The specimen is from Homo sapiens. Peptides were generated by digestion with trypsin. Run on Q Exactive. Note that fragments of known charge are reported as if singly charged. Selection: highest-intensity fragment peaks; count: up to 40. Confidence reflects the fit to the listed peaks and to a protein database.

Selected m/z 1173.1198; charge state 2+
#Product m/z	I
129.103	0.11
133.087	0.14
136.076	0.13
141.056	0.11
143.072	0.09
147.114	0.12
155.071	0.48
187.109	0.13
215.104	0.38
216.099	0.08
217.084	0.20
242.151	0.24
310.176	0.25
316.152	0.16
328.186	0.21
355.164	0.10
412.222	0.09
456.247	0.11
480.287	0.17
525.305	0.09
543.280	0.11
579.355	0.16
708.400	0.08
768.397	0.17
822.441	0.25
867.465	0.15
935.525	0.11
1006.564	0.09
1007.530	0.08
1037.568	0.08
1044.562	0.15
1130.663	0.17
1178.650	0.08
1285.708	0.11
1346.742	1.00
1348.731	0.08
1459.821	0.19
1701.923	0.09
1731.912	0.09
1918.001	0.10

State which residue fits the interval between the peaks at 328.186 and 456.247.
Difference 128.061, in line with glutamine (Q) (residue mass 128.059).

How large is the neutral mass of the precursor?
Computed: 2344.225 Da. Method: (m/z − 1.00728) × 2.

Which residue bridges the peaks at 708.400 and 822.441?
Between the peaks lies a gap of 114.041, matching asparagine (N), for which the residue mass is 114.043.

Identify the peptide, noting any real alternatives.
DVLQSASGQLPATAALNEVGIYK
Estimated confidence: 99%

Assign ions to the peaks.
129.10  y1-18
136.08  Y immonium
147.11  y1
187.11  a2
215.10  b2
216.10  QS internal
242.15  LQ internal
310.18  y2
328.19  b3
412.22  PATAA internal
456.25  b4
480.29  y4
525.31  PATAAL internal
543.28  b5
579.36  y5
708.40  y6
822.44  y7
935.53  y8
1006.56  y9
1178.65  y11
1346.74  y13
1459.82  y14

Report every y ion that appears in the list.
y1, y2, y4, y5, y6, y7, y8, y9, y11, y13 and y14.